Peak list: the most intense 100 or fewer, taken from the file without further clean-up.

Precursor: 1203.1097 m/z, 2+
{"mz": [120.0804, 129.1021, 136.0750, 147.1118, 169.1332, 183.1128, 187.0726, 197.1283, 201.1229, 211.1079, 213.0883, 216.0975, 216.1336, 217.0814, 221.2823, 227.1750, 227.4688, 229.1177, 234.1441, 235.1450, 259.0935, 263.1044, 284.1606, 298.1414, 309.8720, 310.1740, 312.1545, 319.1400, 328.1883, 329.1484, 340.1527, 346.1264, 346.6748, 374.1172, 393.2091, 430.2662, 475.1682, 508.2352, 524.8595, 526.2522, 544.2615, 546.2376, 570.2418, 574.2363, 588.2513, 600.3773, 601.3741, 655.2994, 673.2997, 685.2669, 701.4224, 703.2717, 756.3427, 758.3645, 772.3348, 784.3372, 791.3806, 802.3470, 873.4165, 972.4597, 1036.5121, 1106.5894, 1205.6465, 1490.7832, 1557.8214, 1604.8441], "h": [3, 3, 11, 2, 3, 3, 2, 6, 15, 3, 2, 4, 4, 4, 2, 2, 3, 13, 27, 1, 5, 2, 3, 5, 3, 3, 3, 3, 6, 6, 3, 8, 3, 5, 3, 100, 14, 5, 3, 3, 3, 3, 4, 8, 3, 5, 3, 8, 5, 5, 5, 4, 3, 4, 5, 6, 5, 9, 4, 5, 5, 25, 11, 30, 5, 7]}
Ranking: {"EVVTDEEIGDIVSQW(kyn)TGIPVSK": "very likely"}
Modifications: oxidation to kynurenine on W15
Monoisotopic mass: 2404.2010 Da
Bonds covered: 14 of 21
Measured neutral mass: 2404.205 Da
Peak identities: y1 = 147.11 | y2 = 234.14 | y4 = 430.27 | y6 = 600.38 | y7 = 701.42 | y10 = 1106.59 | y11 = 1205.65 | y14 = 1490.78 | b2 = 229.12 | b3 = 328.19 | b5 = 544.26 | b6 = 673.30 | b7 = 802.35 | b9 = 972.46 | y1-H2O = 129.10 | y2-H2O = 216.13 | b2-H2O = 211.11 | b3-H2O = 310.17 | b5-H2O = 526.25 | b6-H2O = 655.30 | b7-H2O = 784.34 | a2 = 201.12 | internal PV-CO = 169.13 | internal PV = 197.13 | internal SQ = 216.10 | internal TD = 217.08 | internal EE = 259.09 | internal PVS = 284.16 | internal QW(kyn) = 319.14 | internal TDE = 346.13 | internal DEE = 374.12 | internal TDEE = 475.17 | y2 M+1 = 235.15

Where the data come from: Species: Staphylococcus aureus. enzyme=trypsin. Instrument | Orbitrap Fusion Lumos.